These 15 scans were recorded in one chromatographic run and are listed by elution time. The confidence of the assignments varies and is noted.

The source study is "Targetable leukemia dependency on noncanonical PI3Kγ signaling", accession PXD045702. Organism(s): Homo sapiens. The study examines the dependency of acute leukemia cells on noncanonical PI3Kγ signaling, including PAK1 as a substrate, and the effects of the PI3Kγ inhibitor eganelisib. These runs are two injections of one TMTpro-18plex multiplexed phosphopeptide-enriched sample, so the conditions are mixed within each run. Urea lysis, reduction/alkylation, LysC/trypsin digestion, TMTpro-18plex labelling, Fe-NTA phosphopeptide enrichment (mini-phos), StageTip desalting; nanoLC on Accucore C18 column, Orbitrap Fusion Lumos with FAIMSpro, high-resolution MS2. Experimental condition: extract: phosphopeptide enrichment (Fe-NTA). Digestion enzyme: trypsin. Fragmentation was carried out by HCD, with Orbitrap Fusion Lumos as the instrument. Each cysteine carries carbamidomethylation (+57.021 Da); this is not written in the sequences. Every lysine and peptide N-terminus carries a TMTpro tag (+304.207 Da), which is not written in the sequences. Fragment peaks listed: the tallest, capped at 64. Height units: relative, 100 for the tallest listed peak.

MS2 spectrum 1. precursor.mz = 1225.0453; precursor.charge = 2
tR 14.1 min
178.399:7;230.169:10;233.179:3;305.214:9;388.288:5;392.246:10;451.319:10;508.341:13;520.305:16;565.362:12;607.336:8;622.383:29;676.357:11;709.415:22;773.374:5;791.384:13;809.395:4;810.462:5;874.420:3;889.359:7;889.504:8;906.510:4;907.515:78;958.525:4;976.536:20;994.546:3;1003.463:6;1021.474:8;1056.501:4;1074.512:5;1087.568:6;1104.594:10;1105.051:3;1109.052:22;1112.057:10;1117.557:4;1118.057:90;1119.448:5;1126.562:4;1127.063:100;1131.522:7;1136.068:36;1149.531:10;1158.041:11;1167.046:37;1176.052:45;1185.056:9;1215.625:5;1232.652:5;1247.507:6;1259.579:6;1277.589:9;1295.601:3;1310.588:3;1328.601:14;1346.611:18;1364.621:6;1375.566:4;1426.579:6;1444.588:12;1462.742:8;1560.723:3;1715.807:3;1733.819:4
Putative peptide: SQSS(+79.97)DTEQQS(+79.97)PTSGGGK, probability 0.95
PTMs: phosphorylation on S4 and phosphorylation on S10 | Theoretical neutral mass: 2448.0704 Da | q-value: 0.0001 | From protein: Eukaryotic translation initiation factor 4B (EIF4B, P23588) | Organism: Homo sapiens | Observed mass: 2448.076 Da
Identified fragments: y1 (451.319), y2 (508.341), y3 (565.362), y4 (622.383), y5 (709.415), y6 (810.462), y7 (907.515), y8 (1074.512), y12 (1560.723), b1 (392.246), b2 (520.305), b3 (607.336), b5 (889.359), b7 (1119.448), b8 (1247.507), b9 (1375.566), y7-18 (889.504), y8-98 (976.536), y8-18 (1056.501), y9-98 (1104.594), y10-98 (1232.652), y12-98 (1462.742), b4-98 (676.357), b5-98 (791.384), b7-98 (1021.474), b8-98 (1149.531), b9-98 (1277.589), b10-98 (1444.588), precursor-98^2 (1176.052), tag ion (305.214)

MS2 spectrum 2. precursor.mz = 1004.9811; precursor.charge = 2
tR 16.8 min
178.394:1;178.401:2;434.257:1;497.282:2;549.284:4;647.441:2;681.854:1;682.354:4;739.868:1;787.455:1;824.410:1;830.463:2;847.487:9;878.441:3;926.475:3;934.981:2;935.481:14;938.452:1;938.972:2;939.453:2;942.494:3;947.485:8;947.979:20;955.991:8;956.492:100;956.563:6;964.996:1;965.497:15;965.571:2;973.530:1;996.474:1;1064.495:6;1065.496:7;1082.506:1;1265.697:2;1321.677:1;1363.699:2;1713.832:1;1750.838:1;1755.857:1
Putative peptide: EDQFNGS(+79.97)PPRPQPR, probability 0.90
PTMs: phosphorylation on S7 | Theoretical neutral mass: 2007.9488 Da | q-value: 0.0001 | From protein: Protein virilizer homolog (VIRMA, Q69YN4) | Organism: Homo sapiens | Observed mass: 2007.948 Da
Identified fragments: y4 (497.282), y7 (847.487), b1 (434.257), b2 (549.284), b4 (824.410), b5 (938.452), y7-17 (830.463), y9-98 (973.530), y12-98^2 (681.854), b7-98 (1064.495), precursor-98^2 (955.991), precursor-17^2 (996.474), b7-98 isotope (1065.496)

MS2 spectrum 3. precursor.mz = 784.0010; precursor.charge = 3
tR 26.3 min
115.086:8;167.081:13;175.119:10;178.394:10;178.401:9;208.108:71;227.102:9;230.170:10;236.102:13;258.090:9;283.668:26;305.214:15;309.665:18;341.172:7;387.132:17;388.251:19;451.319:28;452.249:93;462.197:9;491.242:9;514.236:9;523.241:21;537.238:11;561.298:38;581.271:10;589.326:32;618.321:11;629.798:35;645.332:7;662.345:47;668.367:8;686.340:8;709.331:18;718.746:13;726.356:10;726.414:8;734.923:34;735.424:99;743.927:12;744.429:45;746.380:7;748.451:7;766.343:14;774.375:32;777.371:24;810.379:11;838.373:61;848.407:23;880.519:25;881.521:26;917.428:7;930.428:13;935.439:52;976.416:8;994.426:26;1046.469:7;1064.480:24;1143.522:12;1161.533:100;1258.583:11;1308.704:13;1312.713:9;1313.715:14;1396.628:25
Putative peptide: M(+15.99)PCESS(+79.97)PPESADTPTSTR, probability 0.85; M(+15.99)PCES(+79.97)SPPESADTPTSTR, probability 0.15
PTMs: oxidation on M1 and phosphorylation on S6 | Theoretical neutral mass: 2348.9826 Da | From protein: Proliferation marker protein Ki-67 (MKI67, P46013) | Organism: Homo sapiens | Observed mass: 2348.981 Da
Identified fragments (first sequence): y1 (175.119), y5 (561.298), y6 (662.345), y7 (777.371), y8 (848.407), y9 (935.439), y10 (1064.480), y11 (1161.533), y11^2 (581.271), y12 (1258.583), y12^2 (629.798), b1 (452.249), b3 (709.331), b4 (838.373), y9-18 (917.428), y10-18 (1046.469), y11-18 (1143.522), b3-64 (645.332), b4-64 (774.375), b6-98 (994.426), a4 (810.379), PE internal (227.102), PC internal (258.090), PCE internal (387.132), tag ion (305.214)

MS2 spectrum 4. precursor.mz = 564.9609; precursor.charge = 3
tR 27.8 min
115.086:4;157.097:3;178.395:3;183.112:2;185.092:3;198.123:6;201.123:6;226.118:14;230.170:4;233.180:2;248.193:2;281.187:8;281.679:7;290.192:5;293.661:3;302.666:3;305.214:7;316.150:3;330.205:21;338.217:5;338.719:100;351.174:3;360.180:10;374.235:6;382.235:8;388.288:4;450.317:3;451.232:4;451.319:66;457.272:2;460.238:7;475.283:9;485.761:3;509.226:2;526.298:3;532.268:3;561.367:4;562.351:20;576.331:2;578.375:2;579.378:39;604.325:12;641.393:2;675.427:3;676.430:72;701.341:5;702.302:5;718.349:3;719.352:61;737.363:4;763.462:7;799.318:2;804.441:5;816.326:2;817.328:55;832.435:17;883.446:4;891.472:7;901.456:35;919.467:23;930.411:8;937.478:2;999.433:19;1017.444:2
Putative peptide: S(+79.97)TEDLSPQK, probability 0.80; ST(+79.97)EDLSPQK, probability 0.15
From protein: Erbin (ERBIN, Q96RT1) | Organism: Homo sapiens | Observed mass: 1691.861 Da
Identified fragments (first sequence): y1 (451.319), y2 (579.378), y2^2 (290.192), y3 (676.430), y3^2 (338.719), y4 (763.462), y4^2 (382.235), b3 (702.302), b4 (817.328), b5 (930.411), b6 (1017.444), y2-18 (561.367), y2-17 (562.351), y2-17^2 (281.679), y3-17^2 (330.205), b2-98 (475.283), b3-98 (604.325), b4-98 (719.352), b4-18 (799.318), b5-98 (832.435), b6-98 (919.467), b6-18 (999.433), SP-28 internal (157.097), LS-18 internal (183.112), SP internal (185.092), PQ-28 internal (198.123), LS internal (201.123), PQ internal (226.118), DLS internal (316.150), tag ion (305.214)

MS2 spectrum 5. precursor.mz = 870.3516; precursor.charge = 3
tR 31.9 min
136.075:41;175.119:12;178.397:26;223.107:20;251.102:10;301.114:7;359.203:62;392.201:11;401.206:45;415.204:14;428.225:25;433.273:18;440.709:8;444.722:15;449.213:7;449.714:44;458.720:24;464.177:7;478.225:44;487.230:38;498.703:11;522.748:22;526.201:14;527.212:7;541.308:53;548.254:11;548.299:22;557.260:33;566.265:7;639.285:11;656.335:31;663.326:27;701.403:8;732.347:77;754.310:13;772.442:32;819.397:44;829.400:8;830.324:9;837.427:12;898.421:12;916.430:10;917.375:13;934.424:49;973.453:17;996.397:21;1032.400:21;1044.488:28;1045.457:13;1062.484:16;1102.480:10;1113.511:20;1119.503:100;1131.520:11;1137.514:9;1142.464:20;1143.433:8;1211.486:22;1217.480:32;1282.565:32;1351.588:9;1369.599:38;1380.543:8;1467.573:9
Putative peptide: QDDS(+79.97)PSGASYGQDYDLS(+79.97)PSR, probability 0.99
PTMs: phosphorylation on S4 and phosphorylation on S17 | Theoretical neutral mass: 2608.0328 Da | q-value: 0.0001 | From protein: Cyclin-dependent kinase 12 (CDK12, Q9NYV4) | Organism: Homo sapiens | Observed mass: 2608.033 Da
Identified fragments: y1 (175.119), y3 (359.203), y4 (526.201), y5 (639.285), y6 (754.310), y7 (917.375), y8 (1032.400), y10 (1217.480), y11 (1380.543), y12 (1467.573), b1 (433.273), b2 (548.299), b3 (663.326), b4 (830.324), b8 (1142.464), y4-98 (428.225), y5-98 (541.308), y6-98 (656.335), y7-98 (819.397), y8-98 (934.424), y9-98 (1062.484), y9-17 (1143.433), y10-98 (1119.503), y11-98 (1282.565), y12-98 (1369.599), b4-98 (732.347), b5-98 (829.400), b6-98 (916.430), b6-18 (996.397), b7-98 (973.453), b8-98 (1044.488), b9-98 (1131.520), b9-18 (1211.486), SY-28 internal (223.107), SY internal (251.102), GQD internal (301.114), YGQD internal (464.177), imm. Y (136.075)

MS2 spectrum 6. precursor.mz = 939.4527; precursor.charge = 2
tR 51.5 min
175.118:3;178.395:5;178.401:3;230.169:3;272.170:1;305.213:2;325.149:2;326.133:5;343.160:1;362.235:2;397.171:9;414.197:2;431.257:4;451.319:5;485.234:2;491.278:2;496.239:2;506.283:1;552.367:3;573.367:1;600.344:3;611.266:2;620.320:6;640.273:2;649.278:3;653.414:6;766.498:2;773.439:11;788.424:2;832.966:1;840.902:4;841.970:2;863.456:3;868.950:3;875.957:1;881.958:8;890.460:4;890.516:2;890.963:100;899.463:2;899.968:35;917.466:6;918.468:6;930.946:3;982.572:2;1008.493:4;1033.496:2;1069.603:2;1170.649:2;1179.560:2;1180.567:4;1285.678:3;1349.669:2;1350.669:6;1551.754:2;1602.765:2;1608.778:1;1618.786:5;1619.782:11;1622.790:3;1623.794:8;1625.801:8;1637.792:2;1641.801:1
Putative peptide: GS(+79.97)GIFDESTPVQTR, probability 0.90
PTMs: phosphorylation on S2 | Theoretical neutral mass: 1876.8893 Da | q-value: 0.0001 | From protein: Jupiter microtubule associated homolog 2 (JPT2, Q9H910) | Organism: Homo sapiens | Observed mass: 1876.891 Da
Identified fragments: y1 (175.118), y5 (600.344), y7 (788.424), y8 (917.466), y10 (1179.560), y12 (1349.669), b1 (362.235), y8-18 (899.463), b2-98 (431.257), b6-98 (863.456), b9-98 (1180.567), precursor-98^2 (890.460), tag ion (305.213), y8 isotope (918.468)

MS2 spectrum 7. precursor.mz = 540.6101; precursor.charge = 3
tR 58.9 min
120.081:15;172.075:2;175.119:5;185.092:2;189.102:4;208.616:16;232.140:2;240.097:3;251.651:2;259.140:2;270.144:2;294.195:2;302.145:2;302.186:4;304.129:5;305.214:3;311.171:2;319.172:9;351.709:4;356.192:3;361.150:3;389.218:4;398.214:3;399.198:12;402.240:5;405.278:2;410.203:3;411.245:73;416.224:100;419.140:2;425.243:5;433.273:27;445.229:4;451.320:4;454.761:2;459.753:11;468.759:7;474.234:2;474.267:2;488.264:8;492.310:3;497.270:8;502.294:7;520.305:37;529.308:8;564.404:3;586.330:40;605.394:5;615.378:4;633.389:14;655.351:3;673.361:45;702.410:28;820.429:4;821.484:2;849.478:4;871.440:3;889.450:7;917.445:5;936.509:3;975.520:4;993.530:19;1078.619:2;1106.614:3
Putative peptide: QSIS(+79.97)FSGLPSGR, probability 0.99
PTMs: phosphorylation on S4 | Theoretical neutral mass: 1618.8041 Da | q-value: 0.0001 | From protein: mRNA decay activator protein ZFP36 (ZFP36, P26651) | Organism: Homo sapiens | Observed mass: 1618.808 Da
Identified fragments: y1 (175.119), y2 (232.140), y3 (319.172), y4 (416.224), y4^2 (208.616), y5 (529.308), y6 (586.330), y7 (673.361), y8 (820.429), b1 (433.273), b2 (520.305), b3 (633.389), y3-17 (302.145), y4-18 (398.214), y4-17 (399.198), y7-18 (655.351), y9-98 (889.450), y9-98^2 (445.229), b2-18 (502.294), b3-18 (615.378), b4-98 (702.410), b5-98 (849.478), b6-98 (936.509), b7-98 (993.530), b8-98 (1106.614), a1 (405.278), a2 (492.310), a3 (605.394), PS internal (185.092), imm. F (120.081), tag ion (305.214)

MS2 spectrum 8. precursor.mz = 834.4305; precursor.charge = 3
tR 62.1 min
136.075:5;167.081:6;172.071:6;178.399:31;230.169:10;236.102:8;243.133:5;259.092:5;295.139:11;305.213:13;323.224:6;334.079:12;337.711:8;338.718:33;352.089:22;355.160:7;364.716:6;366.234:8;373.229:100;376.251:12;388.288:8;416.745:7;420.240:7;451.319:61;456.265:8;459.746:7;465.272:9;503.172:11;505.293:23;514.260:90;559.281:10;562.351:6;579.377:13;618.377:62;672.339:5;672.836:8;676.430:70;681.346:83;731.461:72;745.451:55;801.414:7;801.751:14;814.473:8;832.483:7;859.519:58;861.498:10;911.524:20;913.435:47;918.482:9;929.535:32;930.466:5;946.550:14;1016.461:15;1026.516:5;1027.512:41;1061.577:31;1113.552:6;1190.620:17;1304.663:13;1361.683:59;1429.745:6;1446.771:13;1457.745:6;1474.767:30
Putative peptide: AELLQSDENGIPSS(+79.97)PQK, probability 0.98
PTMs: phosphorylation on S14 | Theoretical neutral mass: 2500.2707 Da | From protein: Equilibrative nucleoside transporter 2 (SLC29A2, Q14542) | Organism: Homo sapiens | Observed mass: 2500.270 Da
Identified fragments: y1 (451.319), y2 (579.377), y3 (676.430), y3^2 (338.718), y5 (930.466), y6 (1027.512), y6^2 (514.260), b1 (376.251), b2 (505.293), b3 (618.377), b4 (731.461), b5 (859.519), b6 (946.550), b7 (1061.577), b8 (1190.620), b9 (1304.663), b10 (1361.683), b11 (1474.767), y2-17 (562.351), y4-98 (745.451), y4-98^2 (373.229), y5-98 (832.483), y5-17 (913.435), y5-98^2 (416.745), y6-98^2 (465.272), b11-17 (1457.745), a11 (1446.771), NG internal (172.071), EL internal (243.133), PSS(+79.97)-18 internal (334.079), PSS(+79.97) internal (352.089), tag ion (305.213)

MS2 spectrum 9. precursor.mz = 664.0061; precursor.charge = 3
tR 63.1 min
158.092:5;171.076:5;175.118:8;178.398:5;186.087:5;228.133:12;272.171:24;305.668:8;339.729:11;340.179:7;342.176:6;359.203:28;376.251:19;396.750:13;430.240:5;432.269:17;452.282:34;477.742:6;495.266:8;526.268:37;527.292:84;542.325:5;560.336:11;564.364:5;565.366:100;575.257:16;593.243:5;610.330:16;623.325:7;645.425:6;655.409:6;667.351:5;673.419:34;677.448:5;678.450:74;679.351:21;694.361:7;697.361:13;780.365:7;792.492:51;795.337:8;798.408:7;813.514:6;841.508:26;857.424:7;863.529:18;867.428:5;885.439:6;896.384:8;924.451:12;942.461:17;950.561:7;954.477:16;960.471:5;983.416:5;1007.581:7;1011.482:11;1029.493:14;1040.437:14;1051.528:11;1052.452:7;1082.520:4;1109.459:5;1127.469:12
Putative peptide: APSLPAPPYAGAPGS(+79.97)PR, probability 0.99
PTMs: phosphorylation on S15 | Theoretical neutral mass: 1989.0046 Da | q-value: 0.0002 | From protein: Ankyrin repeat domain-containing protein 34A (ANKRD34A, Q69YU3) | Organism: Homo sapiens | Observed mass: 1988.996 Da
Identified fragments: y1 (175.118), y2 (272.171), y5 (593.243), y10 (1052.452), y11^2 (575.257), b1 (376.251), b3 (560.336), b4 (673.419), b6 (841.508), y1-17 (158.092), y5-98 (495.266), y7-98 (623.325), y8-98 (694.361), y9-98 (857.424), y10-98 (954.477), y10-98^2 (477.742), y11-98 (1051.528), y11-98^2 (526.268), b3-18 (542.325), b4-18 (655.409), a4 (645.425), a6 (813.514)

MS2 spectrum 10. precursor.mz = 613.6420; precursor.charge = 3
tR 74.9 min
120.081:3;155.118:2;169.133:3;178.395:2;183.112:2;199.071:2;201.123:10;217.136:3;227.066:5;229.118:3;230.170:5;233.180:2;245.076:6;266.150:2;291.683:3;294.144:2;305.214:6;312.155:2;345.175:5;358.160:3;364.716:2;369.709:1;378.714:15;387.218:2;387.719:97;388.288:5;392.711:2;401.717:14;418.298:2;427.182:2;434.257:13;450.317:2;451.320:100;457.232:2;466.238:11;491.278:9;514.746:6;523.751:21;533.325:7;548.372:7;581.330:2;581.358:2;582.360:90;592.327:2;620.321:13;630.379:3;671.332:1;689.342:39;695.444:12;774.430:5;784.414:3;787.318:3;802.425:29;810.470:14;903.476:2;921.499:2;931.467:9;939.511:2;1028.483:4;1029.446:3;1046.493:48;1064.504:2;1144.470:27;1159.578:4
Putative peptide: EGES(+79.97)LEDLMK, probability 0.99
PTMs: phosphorylation on S4 | Theoretical neutral mass: 1837.9030 Da | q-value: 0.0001 | From protein: Plastin-2 (LCP1, P13796) | Organism: Homo sapiens | Observed mass: 1837.904 Da
Identified fragments: y1 (451.320), y2 (582.360), y2^2 (291.683), y3 (695.444), y4 (810.470), y5 (939.511), b1 (434.257), b2 (491.278), b3 (620.321), b4 (787.318), b6 (1029.446), b7 (1144.470), y5-18 (921.499), b4-98 (689.342), b5-98 (802.425), b6-98 (931.467), b7-98 (1046.493), b8-98 (1159.578), a3 (592.327), DL-28 internal (201.123), ED-18 internal (227.066), DL internal (229.118), ED internal (245.076), LED internal (358.160), tag ion (305.214)

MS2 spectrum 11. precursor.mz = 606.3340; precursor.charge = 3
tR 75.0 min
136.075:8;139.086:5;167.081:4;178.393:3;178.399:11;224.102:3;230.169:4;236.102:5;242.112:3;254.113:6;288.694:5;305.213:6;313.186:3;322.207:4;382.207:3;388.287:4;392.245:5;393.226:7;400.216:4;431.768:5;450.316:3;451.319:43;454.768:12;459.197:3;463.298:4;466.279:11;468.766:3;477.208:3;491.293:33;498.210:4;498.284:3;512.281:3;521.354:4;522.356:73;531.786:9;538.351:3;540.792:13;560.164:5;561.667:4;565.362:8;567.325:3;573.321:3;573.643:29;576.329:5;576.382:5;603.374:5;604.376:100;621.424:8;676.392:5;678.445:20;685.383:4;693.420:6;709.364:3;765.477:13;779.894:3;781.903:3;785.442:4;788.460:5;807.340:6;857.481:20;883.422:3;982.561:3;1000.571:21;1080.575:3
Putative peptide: WLPSS(+79.97)PSGVAK, probability 0.99
PTMs: phosphorylation on S5 | Theoretical neutral mass: 1815.9781 Da | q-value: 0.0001 | From protein: MAX gene-associated protein (MGA, Q8IWI9) | Organism: Homo sapiens | Observed mass: 1815.980 Da
Identified fragments: y1 (451.319), y2 (522.356), y3 (621.424), y4 (678.445), y5 (765.477), y6^2 (431.768), b1 (491.293), b2 (604.376), b4 (788.460), y7-98^2 (466.279), b5-98 (857.481), a1 (463.298), a2 (576.382), PSG-18 internal (224.102), PSG internal (242.112), tag ion (305.213)

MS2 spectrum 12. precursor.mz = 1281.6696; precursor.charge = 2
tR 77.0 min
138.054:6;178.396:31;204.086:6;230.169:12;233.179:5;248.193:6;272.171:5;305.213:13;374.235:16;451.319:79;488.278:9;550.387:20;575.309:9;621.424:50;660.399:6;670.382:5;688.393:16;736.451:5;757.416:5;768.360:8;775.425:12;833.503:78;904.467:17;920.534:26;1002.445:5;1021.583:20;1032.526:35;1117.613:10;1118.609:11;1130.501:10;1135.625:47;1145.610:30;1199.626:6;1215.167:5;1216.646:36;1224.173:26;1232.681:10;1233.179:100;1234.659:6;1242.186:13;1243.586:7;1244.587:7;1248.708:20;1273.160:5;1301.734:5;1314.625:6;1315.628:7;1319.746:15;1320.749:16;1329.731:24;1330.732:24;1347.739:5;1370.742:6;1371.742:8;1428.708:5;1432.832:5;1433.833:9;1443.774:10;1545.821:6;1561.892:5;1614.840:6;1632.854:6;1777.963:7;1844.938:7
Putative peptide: S(+79.97)NSLSEQLAINTSPDAVK, probability 0.95
PTMs: phosphorylation on S1 | Theoretical neutral mass: 2561.3235 Da | From protein: FK506-binding protein 15 (FKBP15, Q5T1M5) | Organism: Homo sapiens | Observed mass: 2561.325 Da
Identified fragments: y1 (451.319), y2 (550.387), y3 (621.424), y4 (736.451), y5 (833.503), y6 (920.534), y7 (1021.583), y8 (1135.625), y9 (1248.708), y10 (1319.746), y11 (1432.832), b6 (1002.445), b7 (1130.501), b8 (1243.586), b9 (1314.625), y8-18 (1117.613), y10-18 (1301.734), b2-98 (488.278), b3-98 (575.309), b4-98 (688.393), b4-18 (768.360), b5-98 (775.425), b6-98 (904.467), b7-98 (1032.526), b8-98 (1145.610), b9-98 (1216.646), b10-98 (1329.731), b11-98 (1443.774), precursor-98^2 (1232.681), precursor-17^2 (1273.160), tag ion (305.213), y8-18 isotope (1118.609), b8 isotope (1244.587), b9 isotope (1315.628), y10 isotope (1320.749), b10-98 isotope (1330.732), y11 isotope (1433.833)

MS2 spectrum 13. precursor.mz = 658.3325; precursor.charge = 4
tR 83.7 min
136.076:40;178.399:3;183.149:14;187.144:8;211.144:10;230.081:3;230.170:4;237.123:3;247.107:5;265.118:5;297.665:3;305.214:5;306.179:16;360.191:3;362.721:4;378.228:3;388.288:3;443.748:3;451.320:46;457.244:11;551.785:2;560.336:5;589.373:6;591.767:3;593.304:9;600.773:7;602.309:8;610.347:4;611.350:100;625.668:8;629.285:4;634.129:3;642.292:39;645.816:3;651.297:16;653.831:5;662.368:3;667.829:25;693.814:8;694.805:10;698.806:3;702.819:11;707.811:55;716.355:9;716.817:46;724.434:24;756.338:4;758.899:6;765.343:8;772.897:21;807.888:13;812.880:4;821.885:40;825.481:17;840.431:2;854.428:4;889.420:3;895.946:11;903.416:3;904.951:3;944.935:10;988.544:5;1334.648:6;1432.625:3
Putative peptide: RQPS(+79.97)MSETMPLYTLCK, probability 0.98
PTMs: phosphorylation on S4 | Theoretical neutral mass: 2629.2964 Da | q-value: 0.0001 | From protein: RNA polymerase II subunit A C-terminal domain phosphatase (CTDP1, Q9Y5B0) | Organism: Homo sapiens | Observed mass: 2629.301 Da
Identified fragments: y1 (451.320), y2 (611.350), y2^2 (306.179), y3 (724.434), y3^2 (362.721), y4 (825.481), y5 (988.544), b2 (589.373), b7^2 (600.773), b8^2 (651.297), b9 (1432.625), b9^2 (716.817), b10^2 (765.343), b11^2 (821.885), b12^2 (903.416), y2-17^2 (297.665), b4-98^2 (378.228), b5-98^2 (443.748), b7-98^2 (551.785), b7-18^2 (591.767), b8-98^2 (602.309), b8-18^2 (642.292), b9-98 (1334.648), b9-98^2 (667.829), b9-18^2 (707.811), b10-98^2 (716.355), b10-18^2 (756.338), b11-98^2 (772.897), b11-18^2 (812.880), b12-98^2 (854.428), b13-98^2 (904.951), b13-18^2 (944.935), precursor-18^4 (653.831), PL-28 internal (183.149), PL internal (211.144), YT-28 internal (237.123), YT-18 internal (247.107), YT internal (265.118), imm. Y (136.076), tag ion (305.214)

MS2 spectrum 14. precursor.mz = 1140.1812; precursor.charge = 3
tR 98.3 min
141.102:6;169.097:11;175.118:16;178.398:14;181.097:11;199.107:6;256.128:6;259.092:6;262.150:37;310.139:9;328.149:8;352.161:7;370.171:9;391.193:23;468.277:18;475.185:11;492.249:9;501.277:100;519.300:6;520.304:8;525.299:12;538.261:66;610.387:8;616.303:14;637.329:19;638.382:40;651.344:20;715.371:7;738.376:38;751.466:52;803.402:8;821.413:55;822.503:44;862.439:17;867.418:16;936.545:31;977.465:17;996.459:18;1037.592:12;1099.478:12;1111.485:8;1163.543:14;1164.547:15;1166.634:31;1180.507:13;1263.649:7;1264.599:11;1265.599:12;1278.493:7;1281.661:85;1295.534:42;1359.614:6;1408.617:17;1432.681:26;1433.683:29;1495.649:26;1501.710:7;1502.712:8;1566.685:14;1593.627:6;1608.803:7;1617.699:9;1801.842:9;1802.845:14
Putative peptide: SQMST(+79.97)PTLEEEPASNPATWDFVDPTQR, probability 0.85
PTMs: phosphorylation on T5 | Theoretical neutral mass: 3417.5397 Da | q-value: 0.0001 | From protein: Mediator of RNA polymerase II transcription subunit 13-like (MED13L, Q71F56) | Organism: Homo sapiens | Observed mass: 3417.522 Da
Identified fragments: y1 (175.118), y4 (501.277), y5 (616.303), y6 (715.371), y7 (862.439), y8 (977.465), y9 (1163.543), y10 (1264.599), y12 (1432.681), y16 (1801.842), b2 (520.304), b3 (651.344), b4 (738.376), b9 (1359.614), b11 (1617.699), b5-98 (821.413), b7-18 (1099.478), PAS internal (256.128), PASN internal (370.171), PASNPA internal (538.261), y9 isotope (1164.547), y10 isotope (1265.599), y12 isotope (1433.683), y16 isotope (1802.845)

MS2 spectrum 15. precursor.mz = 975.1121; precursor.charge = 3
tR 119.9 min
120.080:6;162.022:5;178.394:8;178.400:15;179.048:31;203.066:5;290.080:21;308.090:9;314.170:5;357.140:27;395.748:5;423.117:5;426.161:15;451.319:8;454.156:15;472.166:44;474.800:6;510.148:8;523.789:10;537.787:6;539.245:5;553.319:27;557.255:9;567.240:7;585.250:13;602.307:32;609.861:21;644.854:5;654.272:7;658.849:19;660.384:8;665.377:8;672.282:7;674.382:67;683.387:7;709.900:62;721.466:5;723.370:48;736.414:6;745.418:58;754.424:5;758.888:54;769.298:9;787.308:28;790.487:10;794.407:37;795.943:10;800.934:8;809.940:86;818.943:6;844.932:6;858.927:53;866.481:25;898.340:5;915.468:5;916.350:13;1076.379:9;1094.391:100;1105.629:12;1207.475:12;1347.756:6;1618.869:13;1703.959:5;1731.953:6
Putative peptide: RFLS(+79.97)SVELEAAELPGSDDLSDEC, probability 0.85; RFLSS(+79.97)VELEAAELPGSDDLSDEC, probability 0.15
PTMs: phosphorylation on S4 | Theoretical neutral mass: 2922.3167 Da | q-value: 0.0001 | From protein: Refilin-B (RFLNB, Q8N5W9) | Organism: Homo sapiens | Observed mass: 2922.314 Da
Identified fragments (first sequence): y1 (179.048), y2 (308.090), y3 (423.117), y4 (510.148), y10 (1094.391), y11 (1207.475), b3 (721.466), b6^2 (537.787), b7^2 (602.307), b8^2 (658.849), b9^2 (723.370), b10^2 (758.888), b11^2 (794.407), b12^2 (858.927), b13^2 (915.468), y2-18 (290.080), y10-18 (1076.379), b4-98 (790.487), b4-98^2 (395.748), b7-98 (1105.629), b7-98^2 (553.319), b8-98^2 (609.861), b9-98 (1347.756), b9-98^2 (674.382), b10-98^2 (709.900), b11-98^2 (745.418), b12-98 (1618.869), b12-98^2 (809.940), b13-98 (1731.953), b13-98^2 (866.481), SD internal (203.066), LEA internal (314.170), PGSD internal (357.140), PGSDD internal (472.166), PGSDDL internal (585.250), imm. F (120.080)